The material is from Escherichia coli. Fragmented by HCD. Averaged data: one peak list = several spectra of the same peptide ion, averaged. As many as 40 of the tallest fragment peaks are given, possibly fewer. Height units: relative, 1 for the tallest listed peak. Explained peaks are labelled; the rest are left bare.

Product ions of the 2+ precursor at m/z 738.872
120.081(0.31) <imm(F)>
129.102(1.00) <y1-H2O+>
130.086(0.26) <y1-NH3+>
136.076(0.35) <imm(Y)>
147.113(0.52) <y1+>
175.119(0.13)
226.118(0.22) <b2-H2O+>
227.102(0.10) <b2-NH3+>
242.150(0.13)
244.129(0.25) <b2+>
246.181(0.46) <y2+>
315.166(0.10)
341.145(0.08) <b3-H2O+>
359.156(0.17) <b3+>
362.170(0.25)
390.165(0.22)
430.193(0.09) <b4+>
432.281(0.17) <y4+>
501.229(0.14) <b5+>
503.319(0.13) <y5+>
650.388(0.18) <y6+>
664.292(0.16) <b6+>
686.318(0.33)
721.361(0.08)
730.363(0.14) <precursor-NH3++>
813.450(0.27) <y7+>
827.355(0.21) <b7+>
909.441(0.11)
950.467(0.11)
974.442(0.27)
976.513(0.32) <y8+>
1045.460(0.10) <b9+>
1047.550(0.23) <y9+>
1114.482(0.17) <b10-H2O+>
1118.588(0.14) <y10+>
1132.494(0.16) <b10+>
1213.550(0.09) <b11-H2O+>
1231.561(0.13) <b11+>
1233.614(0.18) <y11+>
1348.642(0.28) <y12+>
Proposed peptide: KDDAAYYFASVVK
Confidence: 99%
Molecular formula: C69H101N15O21
Bond coverage: 12 of 12
Stretches of unproven order: none